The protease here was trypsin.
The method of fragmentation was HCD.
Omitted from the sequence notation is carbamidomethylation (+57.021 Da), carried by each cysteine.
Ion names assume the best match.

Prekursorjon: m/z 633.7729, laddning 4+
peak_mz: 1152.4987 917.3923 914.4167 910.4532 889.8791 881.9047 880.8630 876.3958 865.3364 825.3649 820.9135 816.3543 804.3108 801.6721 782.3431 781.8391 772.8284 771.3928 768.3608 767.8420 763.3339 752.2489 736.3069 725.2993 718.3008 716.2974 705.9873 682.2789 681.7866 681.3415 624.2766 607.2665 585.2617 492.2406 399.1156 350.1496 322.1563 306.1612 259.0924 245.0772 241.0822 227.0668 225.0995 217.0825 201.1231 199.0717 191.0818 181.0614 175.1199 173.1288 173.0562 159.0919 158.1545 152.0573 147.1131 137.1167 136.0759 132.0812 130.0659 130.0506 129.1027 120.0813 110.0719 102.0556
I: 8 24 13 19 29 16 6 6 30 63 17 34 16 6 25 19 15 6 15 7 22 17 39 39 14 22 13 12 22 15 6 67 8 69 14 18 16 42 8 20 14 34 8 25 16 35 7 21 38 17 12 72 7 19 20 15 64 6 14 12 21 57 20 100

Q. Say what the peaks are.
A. 175.1199: y1 +R, 306.1612: y2 +M, 492.2406: y3 +W, 607.2665: y4 +D, 736.3069: y5 +E, 865.3364: y6 +E, 1152.4987: y9 +SLS, 825.3649: y13^2+, 881.9047: y14^2+ +L, 705.9873: y17^3+ +ESH, 763.3339: y19^3+ +GD, 801.6721: y20^3+ +N[+0.9840], 245.0772: b2 +EN[+0.9840], 718.3008: y5-18, 767.8420: y12-18^2+, 816.3543: y13-18^2+, 227.0668: b2-18, 399.1156: b4-18, 752.2489: b7-18, 624.2766: b11-18^2+, 681.7866: b12-18^2+, 682.2789: b12-17^2+, 725.2993: b13-18^2+, 781.8391: b14-18^2+, 782.3431: b14-17^2+, 889.8791: b16-18^2+, 102.0556: a1, 217.0825: a2, 173.0562: int. N[+0.9840]G, 173.1288: int. SL-28, 201.1231: int. SL, 225.0995: int. SH, 241.0822: int. EE-18, 259.0924: int. EE, 585.2617: int. PERDS, 110.0719: Imm-H, 159.0919: Imm-W

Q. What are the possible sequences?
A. EN[+0.9840]GDESHLPERDSLSEEDWMR (very high)

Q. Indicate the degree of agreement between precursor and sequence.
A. The calculated value is m/z 633.7699, and the resulting error is +4.7 ppm.

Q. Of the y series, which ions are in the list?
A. y1, y2, y3, y4, y5, y6, y9, y13, y14, y17, y19 and y20.